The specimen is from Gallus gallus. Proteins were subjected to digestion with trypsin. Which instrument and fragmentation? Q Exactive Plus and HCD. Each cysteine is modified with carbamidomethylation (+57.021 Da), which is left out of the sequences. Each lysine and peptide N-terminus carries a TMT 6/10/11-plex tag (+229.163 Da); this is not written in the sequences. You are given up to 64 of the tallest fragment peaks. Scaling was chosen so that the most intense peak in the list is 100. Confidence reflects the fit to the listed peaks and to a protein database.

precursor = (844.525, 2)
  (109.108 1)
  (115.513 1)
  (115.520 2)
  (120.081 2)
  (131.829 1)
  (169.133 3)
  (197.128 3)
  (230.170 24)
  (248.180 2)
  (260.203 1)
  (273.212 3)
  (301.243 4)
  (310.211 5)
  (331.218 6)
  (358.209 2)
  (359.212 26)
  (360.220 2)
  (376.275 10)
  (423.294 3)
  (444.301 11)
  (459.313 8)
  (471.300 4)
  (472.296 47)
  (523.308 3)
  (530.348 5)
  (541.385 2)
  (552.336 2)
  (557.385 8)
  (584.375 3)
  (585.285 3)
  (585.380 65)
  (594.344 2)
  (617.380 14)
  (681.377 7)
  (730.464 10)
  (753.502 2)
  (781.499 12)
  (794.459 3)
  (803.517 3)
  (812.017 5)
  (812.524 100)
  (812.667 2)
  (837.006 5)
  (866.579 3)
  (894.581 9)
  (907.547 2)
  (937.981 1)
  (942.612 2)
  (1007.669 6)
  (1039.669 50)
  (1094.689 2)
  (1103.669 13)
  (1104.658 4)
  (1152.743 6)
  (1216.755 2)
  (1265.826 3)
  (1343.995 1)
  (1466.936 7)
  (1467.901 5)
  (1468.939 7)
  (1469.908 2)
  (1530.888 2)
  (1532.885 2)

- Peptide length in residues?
  It has 11 residues.

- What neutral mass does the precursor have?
  Computed: 1687.035 Da. Method: (m/z − 1.00728) × 2.

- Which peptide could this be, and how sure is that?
  1) ELLPVLISAM[Oxidation]K (prob. 99%)

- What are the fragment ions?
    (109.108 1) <?>
  (115.513 1) <?>
  (115.520 2) <?>
  (120.081 2) <?>
  (131.829 1) <?>
  (169.133 3) <internal PV-CO>
  (197.128 3) <internal PV>
  (230.170 24) <tag ion>
  (248.180 2) <?>
  (260.203 1) <?>
  (273.212 3) <?>
  (301.243 4) <?>
  (310.211 5) <internal LPV>
  (331.218 6) <a(1)>
  (358.209 2) <?>
  (359.212 26) <b(1)>
  (360.220 2) <?>
  (376.275 10) <y(1)>
  (423.294 3) <internal LLPV>
  (444.301 11) <a(2)>
  (459.313 8) <y(2)-CH4SO>
  (471.300 4) <?>
  (472.296 47) <b(2)>
  (523.308 3) <y(2)>
  (530.348 5) <y(3)-CH4SO>
  (541.385 2) <?>
  (552.336 2) <y(8)(2+)>
  (557.385 8) <a(3)>
  (584.375 3) <?>
  (585.285 3) <?>
  (585.380 65) <b(3)>
  (594.344 2) <y(3)>
  (617.380 14) <y(4)-CH4SO>
  (681.377 7) <y(4)>
  (730.464 10) <y(5)-CH4SO>
  (753.502 2) <a(5)>
  (781.499 12) <b(5)>
  (794.459 3) <y(5)>
  (803.517 3) <?>
  (812.017 5) <?>
  (812.524 100) <p-CH4SO(2+)>
  (812.667 2) <?>
  (837.006 5) <?>
  (866.579 3) <?>
  (894.581 9) <b(6)>
  (907.547 2) <y(6)>
  (937.981 1) <?>
  (942.612 2) <y(7)-CH4SO>
  (1007.669 6) <b(7)>
  (1039.669 50) <y(8)-CH4SO>
  (1094.689 2) <b(8)>
  (1103.669 13) <y(8)>
  (1104.658 4) <?>
  (1152.743 6) <?>
  (1216.755 2) <y(9)>
  (1265.826 3) <?>
  (1343.995 1) <?>
  (1466.936 7) <?>
  (1467.901 5) <?>
  (1468.939 7) <?>
  (1469.908 2) <?>
  (1530.888 2) <?>
  (1532.885 2) <?>

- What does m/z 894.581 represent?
  The ion observed at m/z 894.581 is b(6). It represents the first 6 residues (ELLPVL), charge 1+.

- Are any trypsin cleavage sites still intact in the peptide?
  Count: 0.

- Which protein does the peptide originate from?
  Vinculin (VCL, P12003), residues 200 to 210 (not unique: other genes encoding it, 1).

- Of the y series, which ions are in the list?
  y1, y2, y3, y4, y5, y6, y8 and y9.